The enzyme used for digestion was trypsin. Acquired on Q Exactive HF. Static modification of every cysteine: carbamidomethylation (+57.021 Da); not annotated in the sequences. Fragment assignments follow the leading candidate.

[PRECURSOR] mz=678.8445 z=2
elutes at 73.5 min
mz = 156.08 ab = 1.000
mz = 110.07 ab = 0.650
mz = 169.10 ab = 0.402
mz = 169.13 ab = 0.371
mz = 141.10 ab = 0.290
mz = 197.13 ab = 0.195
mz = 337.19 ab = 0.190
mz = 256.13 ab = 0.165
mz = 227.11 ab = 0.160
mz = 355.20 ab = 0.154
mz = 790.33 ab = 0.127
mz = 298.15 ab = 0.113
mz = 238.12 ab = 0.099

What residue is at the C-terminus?
That is histidine (H).

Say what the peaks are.
156.08 → y1
110.07 → H immonium
169.10 → int(PA)
169.13 → a2
141.10 → int(PA-CO)
197.13 → b2
337.19 → b4-H2O
256.13 → int(PAS)
227.11 → y2
355.20 → b4
790.33 → y7
298.15 → y3
238.12 → int(PAS-H2O)

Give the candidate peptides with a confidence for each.
VPASVIEAYEAAH
Confidence: 99%
Runners-up: nothing close

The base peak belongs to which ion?
The signal at m/z 156.08 corresponds to y1, namely the last residue (H), charge 1+.